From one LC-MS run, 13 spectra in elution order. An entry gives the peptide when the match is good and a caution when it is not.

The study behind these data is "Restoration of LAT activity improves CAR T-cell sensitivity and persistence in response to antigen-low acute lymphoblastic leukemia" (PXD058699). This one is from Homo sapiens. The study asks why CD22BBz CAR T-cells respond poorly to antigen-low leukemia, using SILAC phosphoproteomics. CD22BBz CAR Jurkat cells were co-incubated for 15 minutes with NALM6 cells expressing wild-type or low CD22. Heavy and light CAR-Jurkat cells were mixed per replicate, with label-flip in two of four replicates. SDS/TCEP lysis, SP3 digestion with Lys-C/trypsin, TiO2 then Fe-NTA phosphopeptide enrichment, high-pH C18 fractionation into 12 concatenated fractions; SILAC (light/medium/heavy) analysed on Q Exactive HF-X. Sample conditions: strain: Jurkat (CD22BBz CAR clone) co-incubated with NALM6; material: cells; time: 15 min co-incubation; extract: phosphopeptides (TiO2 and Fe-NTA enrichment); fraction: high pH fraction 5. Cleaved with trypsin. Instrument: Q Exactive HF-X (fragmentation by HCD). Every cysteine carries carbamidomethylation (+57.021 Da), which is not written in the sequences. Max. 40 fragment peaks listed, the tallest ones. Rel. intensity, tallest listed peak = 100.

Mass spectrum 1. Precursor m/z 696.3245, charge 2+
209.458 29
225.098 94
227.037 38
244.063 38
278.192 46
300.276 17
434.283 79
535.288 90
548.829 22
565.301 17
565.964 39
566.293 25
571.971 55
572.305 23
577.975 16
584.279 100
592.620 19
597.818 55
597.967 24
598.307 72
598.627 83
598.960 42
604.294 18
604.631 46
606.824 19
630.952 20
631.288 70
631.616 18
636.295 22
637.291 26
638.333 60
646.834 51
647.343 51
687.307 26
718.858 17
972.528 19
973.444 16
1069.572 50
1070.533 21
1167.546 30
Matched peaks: no ion series assigned
Sequence: none found
Measured neutral mass: 1390.634 Da

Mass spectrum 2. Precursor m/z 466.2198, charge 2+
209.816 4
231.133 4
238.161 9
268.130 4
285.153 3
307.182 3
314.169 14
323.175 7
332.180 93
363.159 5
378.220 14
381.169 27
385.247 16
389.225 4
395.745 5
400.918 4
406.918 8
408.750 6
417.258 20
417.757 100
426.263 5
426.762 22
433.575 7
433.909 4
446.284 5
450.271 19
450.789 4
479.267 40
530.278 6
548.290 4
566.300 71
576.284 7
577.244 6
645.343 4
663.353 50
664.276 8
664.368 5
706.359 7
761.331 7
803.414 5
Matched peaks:
y2	238.161
y3-H3PO4	307.182
y7-H3PO4^2+	332.180
y4-H3PO4	378.220
y7^2+	381.169
y5-H3PO4	479.267
y6-H3PO4	566.300
y5	577.244
y7-H3PO4	663.353
y6	664.276
y7	761.331
Sequence: GLPSTAS(+79.97)GR(+6.02) (95%)
Elemental formula: C28[13C]6H61N12O16P; Intensity explained: 52%; Bond coverage: 4 of 8; Source protein: Casein kinase I isoform delta (CSNK1D, P48730); Protein positions: 325-333; Measured neutral mass: 930.425 Da

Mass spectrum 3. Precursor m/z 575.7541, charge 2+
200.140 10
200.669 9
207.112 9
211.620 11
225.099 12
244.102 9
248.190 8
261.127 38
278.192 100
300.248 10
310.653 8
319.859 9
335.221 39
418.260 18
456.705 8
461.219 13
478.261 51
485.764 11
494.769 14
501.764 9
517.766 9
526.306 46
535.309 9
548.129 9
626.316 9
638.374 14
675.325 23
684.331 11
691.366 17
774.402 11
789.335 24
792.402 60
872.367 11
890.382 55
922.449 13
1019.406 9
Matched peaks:
b2	261.127
y3	335.221
y4-H3PO4	418.260
y7-H3PO4	691.366
y7	789.335
y8-H3PO4	792.402
y8-H2O	872.367
y8	890.382
y9-H2O	1019.406
Sequence: LM(+15.99)TGSET(+79.97)PSK(+4.03) (70%); alternatively LM(+15.99)TGS(+79.97)ETPSK(+4.03) (10%); alternatively something else (20%)
The peaks do not settle the modification site.
Measured neutral mass: 1149.494 Da

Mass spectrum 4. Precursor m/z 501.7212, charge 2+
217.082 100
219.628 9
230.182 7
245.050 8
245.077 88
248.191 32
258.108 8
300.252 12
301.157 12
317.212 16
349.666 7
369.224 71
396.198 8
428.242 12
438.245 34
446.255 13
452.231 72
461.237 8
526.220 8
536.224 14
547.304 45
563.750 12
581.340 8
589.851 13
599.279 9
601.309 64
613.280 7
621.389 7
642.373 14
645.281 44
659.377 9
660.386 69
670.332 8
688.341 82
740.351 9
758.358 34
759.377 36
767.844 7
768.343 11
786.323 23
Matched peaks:
a2	217.082
y2-H2O	230.182
b2	245.077
y2	248.191
y3-H3PO4	317.212
y4-H3PO4	446.255
y4-H2O	526.220
y5-H3PO4	547.304
y5	645.281
y6-H3PO4	660.386
y6-H2O	740.351
y6	758.358
Sequence: DELTES(+79.97)PK(+4.03) (99%)
Elemental formula: C38H60[2H]4N9O20P; Intensity explained: 44%; Bond coverage: 3 of 7; Source protein: SERPINE1 mRNA-binding protein 1 (SERBP1, Q8NC51); Protein positions: 229-236; Measured neutral mass: 1001.428 Da

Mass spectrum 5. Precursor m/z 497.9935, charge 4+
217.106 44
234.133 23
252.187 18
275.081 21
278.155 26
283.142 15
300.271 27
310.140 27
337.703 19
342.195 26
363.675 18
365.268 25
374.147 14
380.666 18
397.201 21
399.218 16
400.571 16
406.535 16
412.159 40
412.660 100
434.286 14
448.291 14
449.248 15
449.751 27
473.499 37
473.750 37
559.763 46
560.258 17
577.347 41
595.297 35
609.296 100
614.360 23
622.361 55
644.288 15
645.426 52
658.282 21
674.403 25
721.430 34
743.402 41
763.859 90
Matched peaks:
y2	252.187
b2	278.155
internal PPD	310.140
y6^2+	337.703
y3	365.268
b3-H2O	397.201
prec-H3PO4^4+	473.499
prec-H3PO4^4+ isotope	473.750
b9-H3PO4^2+	559.763
y5	577.347
b10-H3PO4^2+	609.296
b10^2+	658.282
y6	674.403
b13-H3PO4^2+	763.859
Sequence: R(+6.02)DHS(+79.97)NNDR(+6.02)EVPPDLTK(+4.03) (85%); alternatively something else (15%)
Elemental formula: C65[13C]12H122[2H]4N27O32P; Intensity explained: 42%; Bond coverage: 5 of 15; Source protein: THO complex subunit 2 (THOC2, Q8NI27); Protein positions: 1483-1498; Measured neutral mass: 1987.945 Da

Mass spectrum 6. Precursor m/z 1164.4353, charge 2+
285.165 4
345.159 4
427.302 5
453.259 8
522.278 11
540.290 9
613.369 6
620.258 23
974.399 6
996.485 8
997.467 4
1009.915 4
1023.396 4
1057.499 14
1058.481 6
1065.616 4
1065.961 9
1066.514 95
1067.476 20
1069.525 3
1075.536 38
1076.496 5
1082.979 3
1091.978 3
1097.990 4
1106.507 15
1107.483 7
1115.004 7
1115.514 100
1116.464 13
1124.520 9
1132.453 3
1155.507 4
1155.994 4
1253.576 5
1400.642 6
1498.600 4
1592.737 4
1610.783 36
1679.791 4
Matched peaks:
b3	345.159
y4	427.302
y6	613.369
y17-H3PO4^2+	1023.396
y10-H3PO4	1069.525
y13-H3PO4	1498.600
Sequence: IACEEEFS(+79.97)DS(+79.97)EEEGEGGR(+6.02)K(+4.03) (90%)
Elemental formula: C80[13C]6H130[2H]4N24O45P2S; Intensity explained: 5%; Bond coverage: 3 of 18; Source protein: Histone deacetylase 1 (HDAC1, Q13547); Protein positions: 414-432; Measured neutral mass: 2326.856 Da

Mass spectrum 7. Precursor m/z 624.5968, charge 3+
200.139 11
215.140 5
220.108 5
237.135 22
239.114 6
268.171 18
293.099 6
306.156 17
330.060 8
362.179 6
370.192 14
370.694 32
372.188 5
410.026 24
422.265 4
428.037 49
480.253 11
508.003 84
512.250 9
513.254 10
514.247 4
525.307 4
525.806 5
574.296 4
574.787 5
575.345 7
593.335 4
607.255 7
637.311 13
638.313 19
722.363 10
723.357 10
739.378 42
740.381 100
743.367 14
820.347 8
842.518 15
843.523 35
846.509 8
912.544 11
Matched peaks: no ion series assigned
Sequence: no reliable match
Measured neutral mass: 1870.769 Da

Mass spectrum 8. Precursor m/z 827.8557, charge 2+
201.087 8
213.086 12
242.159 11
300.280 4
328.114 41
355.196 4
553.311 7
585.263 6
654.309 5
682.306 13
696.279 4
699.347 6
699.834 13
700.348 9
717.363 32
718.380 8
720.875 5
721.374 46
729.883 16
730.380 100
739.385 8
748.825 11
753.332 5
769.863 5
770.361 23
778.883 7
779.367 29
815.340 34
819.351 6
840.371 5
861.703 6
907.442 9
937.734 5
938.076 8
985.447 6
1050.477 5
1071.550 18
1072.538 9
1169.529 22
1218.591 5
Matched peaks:
internal PDD	328.114
internal PSGL	355.196
y11^2+	585.263
internal PGR(+6.02)S(+79.97)PD	696.279
y14-H3PO4^2+	699.834
y7-H3PO4	717.363
y14^2+	748.825
y7	815.340
prec-NH3^2+	819.351
b9	840.371
y9	985.447
y11-H3PO4	1071.550
y11	1169.529
Sequence: ASPDDPSGLPGR(+6.02)S(+79.97)PDT (70%); alternatively ASPDDPSGLPGR(+6.02)SPDT(+79.97) (10%); alternatively something else (20%)
The peaks do not settle the modification site.
Measured neutral mass: 1653.697 Da

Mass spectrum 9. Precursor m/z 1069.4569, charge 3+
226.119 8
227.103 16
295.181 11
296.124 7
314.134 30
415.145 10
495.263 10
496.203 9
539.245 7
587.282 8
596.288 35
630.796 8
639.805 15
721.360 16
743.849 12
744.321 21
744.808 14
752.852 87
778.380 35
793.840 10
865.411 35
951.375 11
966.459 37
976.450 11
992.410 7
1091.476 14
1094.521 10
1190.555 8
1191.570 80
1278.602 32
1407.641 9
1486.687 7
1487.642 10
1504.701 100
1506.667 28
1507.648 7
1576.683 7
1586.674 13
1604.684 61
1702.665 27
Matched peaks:
internal PQ	226.119
internal PE	227.103
y2	295.181
internal PES-H2O	296.124
internal PES	314.134
b4-H3PO4	415.145
y4	495.263
y10-NH3^2+	539.245
y11-H2O^2+	587.282
y11^2+	596.288
y12-H2O^2+	630.796
y12^2+	639.805
y6	721.360
y14-H2O^2+	743.849
y14^2+	752.852
y7	778.380
y8	865.411
b9-H3PO4	951.375
y9	966.459
y10	1094.521
y11	1191.570
y12	1278.602
y13	1407.641
y14-H2O	1486.687
y14	1504.701
b15-H3PO4	1604.684
b15	1702.665
Sequence: S(+79.97)SEEVDGQHPAQEEVPESPQTSGPEAENR(+6.02) (65%); alternatively SS(+79.97)EEVDGQHPAQEEVPESPQTSGPEAENR(+6.02) (25%)
The peaks do not settle the modification site.
Source protein: CapZ-interacting protein (RCSD1, Q6JBY9); Protein positions: 267-295; Measured neutral mass: 3205.349 Da

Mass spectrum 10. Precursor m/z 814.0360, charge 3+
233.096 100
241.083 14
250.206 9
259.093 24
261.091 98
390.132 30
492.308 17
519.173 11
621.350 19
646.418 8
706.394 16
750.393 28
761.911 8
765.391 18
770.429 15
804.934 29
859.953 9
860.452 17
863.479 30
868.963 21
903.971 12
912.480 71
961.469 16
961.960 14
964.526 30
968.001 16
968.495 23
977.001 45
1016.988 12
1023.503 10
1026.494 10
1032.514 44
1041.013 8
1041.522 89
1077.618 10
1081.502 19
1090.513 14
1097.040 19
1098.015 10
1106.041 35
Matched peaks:
a2	233.096
internal EE-H2O	241.083
y2	250.206
internal EE	259.093
b2	261.091
b3	390.132
y4	492.308
b4	519.173
y5	621.350
y12^2+	706.394
y6	750.393
y13-NH3^2+	761.911
y13^2+	770.429
y14-H3PO4^2+	804.934
y7	863.479
y15-H3PO4^2+	868.963
y16-H3PO4^2+	912.480
y16^2+	961.469
y8	964.526
y17-H3PO4^2+	977.001
y17-H2O^2+	1016.988
y18-H3PO4^2+	1041.522
y9	1077.618
y18-H2O^2+	1081.502
y18^2+	1090.513
y19-H3PO4^2+	1106.041
Sequence: MEEESQS(+79.97)QGR(+6.02)DLTLEENQVK(+4.03) (99%)
Elemental formula: C88[13C]6H153[2H]4N28O43PS; Intensity explained: 79%; Bond coverage: 12 of 19; Source protein: Structural maintenance of chromosomes protein 1A (SMC1A, Q14683); Protein positions: 354-373; Measured neutral mass: 2439.086 Da

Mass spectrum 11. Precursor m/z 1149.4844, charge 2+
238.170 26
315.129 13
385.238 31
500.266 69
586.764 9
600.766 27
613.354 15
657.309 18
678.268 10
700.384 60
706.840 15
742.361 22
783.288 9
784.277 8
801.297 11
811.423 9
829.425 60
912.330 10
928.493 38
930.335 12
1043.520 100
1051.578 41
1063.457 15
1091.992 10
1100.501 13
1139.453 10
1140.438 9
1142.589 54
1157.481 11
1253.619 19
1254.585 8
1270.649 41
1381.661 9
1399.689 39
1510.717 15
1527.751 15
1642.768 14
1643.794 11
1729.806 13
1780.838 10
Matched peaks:
y2	238.170
b3	315.129
y3	385.238
y4	500.266
y5	613.354
y6	700.384
b8-H3PO4	801.297
y7	829.425
y8	928.493
y9	1043.520
prec-H3PO4^2+	1100.501
y10	1142.589
b11-H3PO4	1157.481
y11-NH3	1253.619
y11	1270.649
y12	1399.689
y13-NH3	1510.717
y13	1527.751
y14	1642.768
y15	1729.806
Sequence: GQES(+79.97)SSDQEQVDVESIDFSK(+4.03) (70%); alternatively GQESS(+79.97)SDQEQVDVESIDFSK(+4.03) (25%)
The peaks do not settle the modification site.
Source protein: Chromosome alignment-maintaining phosphoprotein 1 (CHAMP1, Q96JM3); Protein positions: 648-667; Measured neutral mass: 2296.954 Da

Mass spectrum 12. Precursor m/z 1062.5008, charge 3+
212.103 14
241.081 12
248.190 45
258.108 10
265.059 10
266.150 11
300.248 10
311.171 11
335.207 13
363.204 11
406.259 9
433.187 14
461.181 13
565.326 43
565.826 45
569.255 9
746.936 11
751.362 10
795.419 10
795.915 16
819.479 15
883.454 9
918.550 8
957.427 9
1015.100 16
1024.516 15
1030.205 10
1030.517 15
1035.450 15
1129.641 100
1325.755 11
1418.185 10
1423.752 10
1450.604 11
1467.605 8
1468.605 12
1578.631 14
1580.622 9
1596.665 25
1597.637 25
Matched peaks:
internal PN	212.103
b2-H2O	241.081
y2	248.190
internal EQ	258.108
internal PS(+79.97)	265.059
internal VPN	311.171
internal PS(+79.97)PV	461.181
y10^2+	565.326
y10^2+ isotope	565.826
internal PNVEE	569.255
y14^2+	795.419
y14^2+ isotope	795.915
y7	819.479
y8	918.550
y10	1129.641
y12	1325.755
b12-NH3	1450.604
b12	1467.605
b12 isotope	1468.605
b13-H2O	1578.631
b13	1596.665
Sequence: EEEQEDLTK(+4.03)DMDEPS(+79.97)PVPNVEEVTLPK(+4.03) (90%)
Elemental formula: C131H202[2H]8N31O56PS; Intensity explained: 66%; Bond coverage: 7 of 26; Source protein: SWI/SNF complex subunit SMARCC2 (SMARCC2, Q8TAQ2); Protein positions: 333-359; Measured neutral mass: 3184.481 Da

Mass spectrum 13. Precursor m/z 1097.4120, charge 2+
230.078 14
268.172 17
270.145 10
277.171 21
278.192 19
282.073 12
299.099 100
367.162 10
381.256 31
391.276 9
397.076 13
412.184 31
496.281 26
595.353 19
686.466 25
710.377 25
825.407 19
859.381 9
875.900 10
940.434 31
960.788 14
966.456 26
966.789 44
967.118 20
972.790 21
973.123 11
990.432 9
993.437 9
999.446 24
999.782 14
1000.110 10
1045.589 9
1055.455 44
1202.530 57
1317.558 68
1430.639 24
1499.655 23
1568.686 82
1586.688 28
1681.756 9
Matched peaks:
b2	230.078
y2	268.172
b3-H3PO4	299.099
y3	381.256
b3	397.076
b4-H3PO4	412.184
y4	496.281
y5	595.353
y6	710.377
y7	825.407
y8	940.434
y9	1055.455
y10	1202.530
y11	1317.558
y12	1430.639
y13-H2O	1499.655
y14-H3PO4	1586.688
Sequence: NDS(+79.97)LS(+79.97)SLDFDDDDVDLSR(+6.02) (90%); alternatively NDS(+79.97)LSS(+79.97)LDFDDDDVDLSR(+6.02) (5%)
The peaks do not settle the modification site.
Elemental formula: C76[13C]6H128N22O44P2; Intensity explained: 57%; Bond coverage: 13 of 17; Source protein: Adenomatous polyposis coli protein (APC, P25054); Protein positions: 1859-1876; Measured neutral mass: 2192.809 Da